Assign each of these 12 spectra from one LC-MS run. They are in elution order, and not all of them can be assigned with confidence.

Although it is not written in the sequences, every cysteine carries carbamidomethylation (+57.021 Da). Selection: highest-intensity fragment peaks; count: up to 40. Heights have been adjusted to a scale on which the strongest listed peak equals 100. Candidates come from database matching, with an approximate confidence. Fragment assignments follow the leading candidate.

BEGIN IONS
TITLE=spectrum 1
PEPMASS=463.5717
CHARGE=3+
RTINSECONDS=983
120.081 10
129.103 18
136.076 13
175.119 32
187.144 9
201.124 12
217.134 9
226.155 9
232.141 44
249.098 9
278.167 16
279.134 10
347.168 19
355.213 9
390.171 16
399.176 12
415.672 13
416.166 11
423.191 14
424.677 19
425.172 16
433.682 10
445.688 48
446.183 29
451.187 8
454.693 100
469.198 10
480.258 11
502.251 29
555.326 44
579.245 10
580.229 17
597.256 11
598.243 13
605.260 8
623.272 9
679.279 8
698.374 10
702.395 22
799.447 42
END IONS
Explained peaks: 175.119 [y1 +R], 480.258 [y4 +GTF], 249.098 [b2-H2O], 120.081 [imm(F)]
Best candidate: EHIDTSPKGTFR isolated at M+1 (50%)

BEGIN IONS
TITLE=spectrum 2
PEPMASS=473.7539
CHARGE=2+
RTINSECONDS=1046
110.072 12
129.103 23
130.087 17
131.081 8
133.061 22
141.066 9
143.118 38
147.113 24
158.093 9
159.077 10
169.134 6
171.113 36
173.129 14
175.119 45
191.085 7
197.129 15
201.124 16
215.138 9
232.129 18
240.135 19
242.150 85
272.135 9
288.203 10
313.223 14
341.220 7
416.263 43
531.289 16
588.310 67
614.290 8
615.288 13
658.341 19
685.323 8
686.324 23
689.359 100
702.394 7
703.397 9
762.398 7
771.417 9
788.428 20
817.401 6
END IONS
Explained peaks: 175.119 [y1 +R], 288.203 [y2 +L], 416.263 [y3 +Q], 531.289 [y4 +D], 588.310 [y5 +G], 689.359 [y6 +T], 788.428 [y7 +V], 159.077 [b2 +GT], 158.093 [y1-NH3], 141.066 [b2-H2O], 240.135 [b3-H2O], 131.081 [a2], 173.129 [int(TV-CO)], 201.124 [int(TV)], 242.150 [int(QL)]
Best candidate: GTVTGDQLR (99%)
Precursor mass error: +5.6 ppm | Bonds covered: 7 of 8 | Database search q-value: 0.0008

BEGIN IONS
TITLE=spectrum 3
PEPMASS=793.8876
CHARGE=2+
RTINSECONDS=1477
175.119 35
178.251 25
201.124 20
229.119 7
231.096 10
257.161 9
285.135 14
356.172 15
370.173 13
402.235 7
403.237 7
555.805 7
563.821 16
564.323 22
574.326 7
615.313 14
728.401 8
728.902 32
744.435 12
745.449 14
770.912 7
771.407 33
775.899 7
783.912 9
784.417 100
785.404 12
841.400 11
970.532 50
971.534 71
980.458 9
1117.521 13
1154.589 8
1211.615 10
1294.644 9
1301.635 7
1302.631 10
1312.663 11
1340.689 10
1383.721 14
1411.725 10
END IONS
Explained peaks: 175.119 [y1 +R], 980.458 [y7], 1117.521 [y8 +H], 1301.635 [y10 +AL], 285.135 [b2 +FH], 356.172 [b3 +A], 1302.631 [y10 isotope]
Best candidate: FHALHEQHYTFR isolated at M+1 (85%)
Bonds covered: 5 of 11 | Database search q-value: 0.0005

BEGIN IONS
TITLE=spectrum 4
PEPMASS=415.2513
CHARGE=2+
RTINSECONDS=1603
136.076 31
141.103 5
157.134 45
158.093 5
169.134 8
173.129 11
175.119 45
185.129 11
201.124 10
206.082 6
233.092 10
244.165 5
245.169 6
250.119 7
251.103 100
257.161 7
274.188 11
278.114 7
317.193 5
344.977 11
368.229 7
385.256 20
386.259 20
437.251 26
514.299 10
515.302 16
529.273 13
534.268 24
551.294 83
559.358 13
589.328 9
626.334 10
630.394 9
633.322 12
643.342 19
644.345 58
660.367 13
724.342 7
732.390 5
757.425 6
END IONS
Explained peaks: 175.119 [y1 +R], 274.188 [y2 +V], 630.394 [y5 +IDK], 158.093 [y1-NH3], 257.161 [y2-NH3], 385.256 [y3-NH3]
Best candidate: QAIDKVR (60%)

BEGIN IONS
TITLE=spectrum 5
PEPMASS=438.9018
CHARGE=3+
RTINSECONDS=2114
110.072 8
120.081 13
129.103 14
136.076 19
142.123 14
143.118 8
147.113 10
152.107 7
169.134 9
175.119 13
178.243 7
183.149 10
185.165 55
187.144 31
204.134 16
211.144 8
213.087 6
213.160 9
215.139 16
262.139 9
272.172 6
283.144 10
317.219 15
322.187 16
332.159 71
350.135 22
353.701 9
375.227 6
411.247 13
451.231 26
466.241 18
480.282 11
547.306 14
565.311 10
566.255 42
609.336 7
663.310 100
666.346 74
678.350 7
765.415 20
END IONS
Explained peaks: 147.113 [y1 +K], 262.139 [y2 +D], 375.227 [y3 +L], 547.306 [y5 +TA], 678.350 [y6 +M], 466.241 [b5], 565.311 [b6 +V], 129.103 [y1-H2O], 110.072 [imm(H)]
Best candidate: HTVGAVAMTALDK isolated at M+1 (90%)
Bonds covered: 7 of 12 | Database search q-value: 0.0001

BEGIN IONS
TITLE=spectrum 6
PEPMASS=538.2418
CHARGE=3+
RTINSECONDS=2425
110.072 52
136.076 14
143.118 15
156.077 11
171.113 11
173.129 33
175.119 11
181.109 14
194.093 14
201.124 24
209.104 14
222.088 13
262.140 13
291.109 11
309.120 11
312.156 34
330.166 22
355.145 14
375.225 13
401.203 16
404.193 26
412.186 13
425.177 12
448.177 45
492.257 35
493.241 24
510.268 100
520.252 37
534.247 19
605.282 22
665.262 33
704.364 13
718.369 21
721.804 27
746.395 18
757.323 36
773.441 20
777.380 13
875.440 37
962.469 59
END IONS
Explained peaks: 175.119 [y1 +R], 534.247 [y4 +ACQ], 605.282 [y5 +A], 718.369 [y6 +L], 665.262 [y12^2], 721.804 [y13^2 +I], 757.323 [y14^2 +A], 171.113 [b2 +VA], 143.118 [a2]
Best candidate: VAISGQDADLAACQR plus a calcium ion in place of two protons (+37.947 Da), site not determined (90%)

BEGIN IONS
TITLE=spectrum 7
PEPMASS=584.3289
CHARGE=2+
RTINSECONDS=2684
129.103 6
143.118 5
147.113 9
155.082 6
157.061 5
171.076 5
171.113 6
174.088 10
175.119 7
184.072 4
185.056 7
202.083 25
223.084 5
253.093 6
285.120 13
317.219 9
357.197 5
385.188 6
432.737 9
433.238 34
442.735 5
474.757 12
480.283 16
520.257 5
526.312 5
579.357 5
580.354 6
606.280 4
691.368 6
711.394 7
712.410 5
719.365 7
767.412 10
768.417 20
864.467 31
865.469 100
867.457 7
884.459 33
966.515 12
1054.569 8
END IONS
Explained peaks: 175.119 [y1 +R], 526.312 [y4 +LTH], 712.410 [y6 +SV], 884.459 [y8 +DG], 442.735 [y8^2], 1054.569 [y10 +GI], 171.113 [b2 +IG], 143.118 [a2]
Best candidate: IGIDGSVLTHR (90%)
Precursor mass error: +2.1 ppm | Bonds covered: 6 of 10 | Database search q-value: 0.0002

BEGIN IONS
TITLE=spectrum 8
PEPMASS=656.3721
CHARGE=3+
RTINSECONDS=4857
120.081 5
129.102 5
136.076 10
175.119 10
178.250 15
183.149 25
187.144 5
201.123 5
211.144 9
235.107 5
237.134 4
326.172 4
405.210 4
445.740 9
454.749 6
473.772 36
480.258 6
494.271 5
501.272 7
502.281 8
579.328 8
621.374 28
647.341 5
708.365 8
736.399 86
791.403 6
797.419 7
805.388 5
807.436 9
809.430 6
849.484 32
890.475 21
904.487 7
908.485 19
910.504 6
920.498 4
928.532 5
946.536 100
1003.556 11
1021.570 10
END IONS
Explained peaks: 175.119 [y1 +R], 621.374 [y5], 736.399 [y6 +N[+0.9840]], 849.484 [y7 +L], 946.536 [y8 +P], 473.772 [y8^2], 480.258 [b4], 579.328 [b5 +V], 708.365 [b6 +E], 807.436 [b7 +V], 908.485 [b8 +T], 454.749 [b8^2], 1021.570 [b9 +I], 890.475 [b8-H2O], 445.740 [b8-H2O^2], 1003.556 [b9-H2O], 502.281 [b9-H2O^2], 183.149 [int(IP-CO)], 201.123 [int(VT)], 211.144 [int(IP)], 237.134 [int(HV)], 326.172 [int(PLN[+0.9840])], 136.076 [imm(Y)]
Best candidate: DKHVVEVTIPLN[+0.9840]GYILR (99%)
Precursor mass error: +2.9 ppm | Bonds covered: 10 of 16 | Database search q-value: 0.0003

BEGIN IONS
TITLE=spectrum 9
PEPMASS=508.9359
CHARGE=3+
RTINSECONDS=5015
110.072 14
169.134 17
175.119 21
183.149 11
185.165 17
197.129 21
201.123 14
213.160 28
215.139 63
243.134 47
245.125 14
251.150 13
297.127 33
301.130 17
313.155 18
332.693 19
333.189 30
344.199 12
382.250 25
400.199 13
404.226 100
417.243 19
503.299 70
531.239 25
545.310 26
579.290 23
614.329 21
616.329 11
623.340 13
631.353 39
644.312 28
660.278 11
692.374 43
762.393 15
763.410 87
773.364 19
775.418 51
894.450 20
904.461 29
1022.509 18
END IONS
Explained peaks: 175.119 [y1 +R], 333.189 [y3 +AS], 404.226 [y4 +A], 503.299 [y5 +V], 631.353 [y6 +Q], 762.393 [y7 +M], 579.290 [b5], 692.374 [b6 +L], 763.410 [b7 +A], 894.450 [b8 +M], 1022.509 [b9 +Q], 245.125 [y2-NH3], 614.329 [y6-NH3], 201.123 [a2], 185.165 [int(LV-CO)], 213.160 [int(LV)], 110.072 [imm(H)]
Best candidate: DLVHNLAMQVAASR (99%)
Precursor mass error: -1.3 ppm | Bonds covered: 8 of 13 | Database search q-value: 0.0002

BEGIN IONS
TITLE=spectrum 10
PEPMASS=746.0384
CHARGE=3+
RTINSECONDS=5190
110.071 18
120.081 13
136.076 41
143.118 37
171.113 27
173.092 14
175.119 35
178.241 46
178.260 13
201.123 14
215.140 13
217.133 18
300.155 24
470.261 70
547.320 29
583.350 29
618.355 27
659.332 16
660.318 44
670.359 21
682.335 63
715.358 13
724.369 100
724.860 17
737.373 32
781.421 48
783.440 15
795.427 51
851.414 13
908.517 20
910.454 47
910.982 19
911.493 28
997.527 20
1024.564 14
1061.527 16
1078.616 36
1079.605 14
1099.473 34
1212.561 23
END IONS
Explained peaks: 175.119 [y1 +R], 547.320 [y5], 618.355 [y6 +A], 781.421 [y7 +Y], 1099.473 [b10], 1212.561 [b11 +L], 724.369 [precursor-CH4SO^3], 300.155 [int(GEL)], 110.071 [imm(H)], 136.076 [imm(Y)]
Best candidate: AM[+15.9949]EIVHSEGELLEYATTAVR isolated at M+1 (90%)
Bonds covered: 6 of 19 | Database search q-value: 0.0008

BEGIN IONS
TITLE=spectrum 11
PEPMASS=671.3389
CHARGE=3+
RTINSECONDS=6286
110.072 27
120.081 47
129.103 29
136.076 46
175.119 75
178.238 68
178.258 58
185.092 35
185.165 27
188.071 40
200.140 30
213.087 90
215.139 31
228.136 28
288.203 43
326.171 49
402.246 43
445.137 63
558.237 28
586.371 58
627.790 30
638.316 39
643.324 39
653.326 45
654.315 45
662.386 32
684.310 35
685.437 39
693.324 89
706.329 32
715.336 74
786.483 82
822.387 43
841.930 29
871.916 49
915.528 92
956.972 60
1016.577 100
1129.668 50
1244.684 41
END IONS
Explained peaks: 175.119 [y1 +R], 288.203 [y2 +L], 822.387 [y14^2], 871.916 [y15^2 +V], 956.972 [y17^2 +GI], 638.316 [y17^3], 129.103 [a2], 136.076 [imm(Y)]
Best candidate: VGIVVDPASYNEVLTELR with a calcium ion in place of two protons (+37.947 Da); the site is not settled (30%)

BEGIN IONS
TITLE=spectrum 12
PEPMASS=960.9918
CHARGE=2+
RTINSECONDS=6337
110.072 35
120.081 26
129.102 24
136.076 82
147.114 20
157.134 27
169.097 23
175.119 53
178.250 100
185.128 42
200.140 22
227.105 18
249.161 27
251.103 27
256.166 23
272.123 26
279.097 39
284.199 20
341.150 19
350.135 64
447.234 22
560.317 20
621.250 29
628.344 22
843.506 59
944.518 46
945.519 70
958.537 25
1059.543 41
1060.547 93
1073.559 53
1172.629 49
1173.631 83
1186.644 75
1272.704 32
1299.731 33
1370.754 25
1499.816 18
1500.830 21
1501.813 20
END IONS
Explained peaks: 175.119 [y1 +R], 447.234 [y4 +QGS], 560.317 [y5 +I], 843.506 [y8 +GLL], 958.537 [y9 +D], 1073.559 [y10 +D], 1186.644 [y11 +I], 1299.731 [y12 +I], 1370.754 [y13 +A], 1499.816 [y14 +E], 279.097 [b2 +DY], 350.135 [b3 +A], 621.250 [b6 +AEA], 251.103 [a2], 157.134 [int(AI-CO)], 185.128 [int(AI)], 272.123 [int(AAE)], 284.199 [int(GLL)], 136.076 [imm(Y)], 1500.830 [y14 isotope]
Best candidate: DYAAEAIIDDGLLIQGSR isolated at M+1 (99%)
Bonds covered: 12 of 17 | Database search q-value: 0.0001

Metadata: The sample under study is from Moorella thermoacetica ATCC 39073. Conditions of this sample: strain: ATCC 39073. The digestion used trypsin. The instrument was Orbitrap Fusion Lumos, and the fragmentation method was HCD.